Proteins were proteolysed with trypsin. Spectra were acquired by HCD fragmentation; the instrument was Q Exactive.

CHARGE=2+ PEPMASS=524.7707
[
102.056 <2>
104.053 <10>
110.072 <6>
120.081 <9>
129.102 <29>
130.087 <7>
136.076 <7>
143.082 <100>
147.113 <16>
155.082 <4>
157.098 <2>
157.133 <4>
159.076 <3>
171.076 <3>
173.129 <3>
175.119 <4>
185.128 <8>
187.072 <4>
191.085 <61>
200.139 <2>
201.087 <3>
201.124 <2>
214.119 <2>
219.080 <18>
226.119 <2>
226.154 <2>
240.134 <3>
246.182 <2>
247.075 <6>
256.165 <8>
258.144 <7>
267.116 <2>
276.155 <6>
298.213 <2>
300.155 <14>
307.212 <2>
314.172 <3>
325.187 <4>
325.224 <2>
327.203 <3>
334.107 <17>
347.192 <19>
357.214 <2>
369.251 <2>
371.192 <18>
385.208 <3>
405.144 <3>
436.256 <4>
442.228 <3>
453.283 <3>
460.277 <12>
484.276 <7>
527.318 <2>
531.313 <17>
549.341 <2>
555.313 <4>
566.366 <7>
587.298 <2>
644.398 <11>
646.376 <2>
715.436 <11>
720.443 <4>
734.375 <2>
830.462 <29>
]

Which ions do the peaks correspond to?
191.085,a2
830.462,y8
129.102,y1-H2O
347.192,y3
219.080,b2
371.192,DALA internal
531.313,y5
334.107,b3
147.113,y1
300.155,DAL internal
460.277,y4
715.436,y7
644.398,y6
104.053,Imm-M
185.128,AL internal
256.165,ALA internal
258.144,y2-H2O
130.087,y1-NH3
276.155,y2
247.075,MD internal
187.072,DA internal
157.133,AL-CO internal
385.208,ALAE internal
405.144,b4
159.076,DA-CO internal
201.087,AE internal
314.172,LAE internal
369.251,ALAL internal
298.213,LAL internal
102.056,Imm-E

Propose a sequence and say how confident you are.
SMDALALAEK
Confidence: 99%

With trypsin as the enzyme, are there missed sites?
No.

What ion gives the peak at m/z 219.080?
m/z 219.080 corresponds to b2, i.e. the first 2 residues (SM), charge 1+.